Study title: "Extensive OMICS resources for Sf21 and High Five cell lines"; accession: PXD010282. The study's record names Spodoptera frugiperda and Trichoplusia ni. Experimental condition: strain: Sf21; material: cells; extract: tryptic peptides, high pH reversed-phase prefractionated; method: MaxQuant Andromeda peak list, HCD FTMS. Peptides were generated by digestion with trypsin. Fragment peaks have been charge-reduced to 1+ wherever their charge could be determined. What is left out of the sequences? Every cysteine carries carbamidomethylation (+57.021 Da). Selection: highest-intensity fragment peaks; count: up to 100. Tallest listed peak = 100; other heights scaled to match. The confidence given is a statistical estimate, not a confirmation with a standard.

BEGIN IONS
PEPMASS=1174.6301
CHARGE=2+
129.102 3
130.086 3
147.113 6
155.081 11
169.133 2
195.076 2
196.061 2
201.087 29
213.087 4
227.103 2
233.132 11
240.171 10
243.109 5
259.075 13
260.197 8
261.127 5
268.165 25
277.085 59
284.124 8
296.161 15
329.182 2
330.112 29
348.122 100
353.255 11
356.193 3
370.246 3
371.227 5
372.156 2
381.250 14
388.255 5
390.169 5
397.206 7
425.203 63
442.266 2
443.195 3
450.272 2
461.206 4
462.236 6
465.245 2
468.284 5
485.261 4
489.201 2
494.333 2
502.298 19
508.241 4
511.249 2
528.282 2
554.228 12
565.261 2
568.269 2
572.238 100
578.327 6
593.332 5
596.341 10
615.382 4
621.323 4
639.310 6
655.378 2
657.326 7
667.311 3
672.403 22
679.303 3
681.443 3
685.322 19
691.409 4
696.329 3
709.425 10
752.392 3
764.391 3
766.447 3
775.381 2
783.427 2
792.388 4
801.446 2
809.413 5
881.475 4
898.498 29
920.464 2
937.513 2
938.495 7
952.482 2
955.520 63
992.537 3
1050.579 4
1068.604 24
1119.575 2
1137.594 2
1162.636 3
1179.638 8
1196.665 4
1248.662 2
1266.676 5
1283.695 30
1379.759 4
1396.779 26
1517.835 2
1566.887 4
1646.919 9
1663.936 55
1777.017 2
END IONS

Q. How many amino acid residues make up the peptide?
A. It contains 22 residues.

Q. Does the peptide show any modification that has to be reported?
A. The answer is yes: cyclisation to pyroglutamate on the N-terminus and oxidation on M5.

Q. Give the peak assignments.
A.
| m/z | ion |
|---|---|
| 147.113 | y1 |
| 260.197 | y2 |
| 388.255 | y3 |
| 502.298 | y4 |
| 615.382 | y5 |
| 672.403 | y6 |
| 801.446 | y7 |
| 898.498 | y8 |
| 955.520 | y9 |
| 1068.604 | y10 |
| 1196.665 | y11 |
| 1283.695 | y12 |
| 1396.779 | y13 |
| 1566.887 | y15 |
| 1663.936 | y16 |
| 1777.017 | y17 |
| 296.161 | b3 |
| 425.203 | b4 |
| 572.238 | b5 |
| 685.322 | b6 |
| 952.482 | b9 |
| 129.102 | y1-H2O |
| 130.086 | y1-NH3 |
| 370.246 | y3-H2O |
| 371.227 | y3-NH3 |
| 655.378 | y6-NH3 |
| 881.475 | y8-NH3 |
| 937.513 | y9-H2O |
| 938.495 | y9-NH3 |
| 1179.638 | y11-NH3 |
| 1266.676 | y12-NH3 |
| 1379.759 | y13-NH3 |
| 1646.919 | y16-NH3 |
| 508.241 | b5-CH4SO |
| 554.228 | b5-H2O |
| 621.323 | b6-CH4SO |
| 667.311 | b6-H2O |
| 268.165 | a3 |
| 397.206 | a4 |
| 657.326 | a6 |
| 155.081 | int(PG) |
| 201.087 | int(AE) |
| 227.103 | int(PE) |
| 233.132 | int(M[Oxidation]L-CO) |
| 243.109 | int(NQ) |
| 259.075 | int(EM[Oxidation]-H2O) |
| 261.127 | int(M[Oxidation]L) |
| 277.085 | int(EM[Oxidation]) |
| 284.124 | int(GPE) |
| 329.182 | int(LSQ) |
| 330.112 | int(AEM[Oxidation]-H2O) |
| 348.122 | int(AEM[Oxidation]) |
| 356.193 | int(LNQ) |
| 372.156 | int(EM[Oxidation]L-H2O) |
| 381.250 | int(LPGI) |
| 390.169 | int(EM[Oxidation]L) |
| 442.266 | int(ILSQ) |
| 461.206 | int(IAEM[Oxidation]) |
| 468.284 | int(PGILS) |
| 511.249 | int(PEGLN) |
| 596.341 | int(PGILSQ) |
| 639.310 | int(PEGLNQ) |

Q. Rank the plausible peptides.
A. [Gln->pyro-Glu]-QIAEM[Oxidation]LPGILSQLGPEGLNQLK - 99%

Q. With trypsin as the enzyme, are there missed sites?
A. No, none.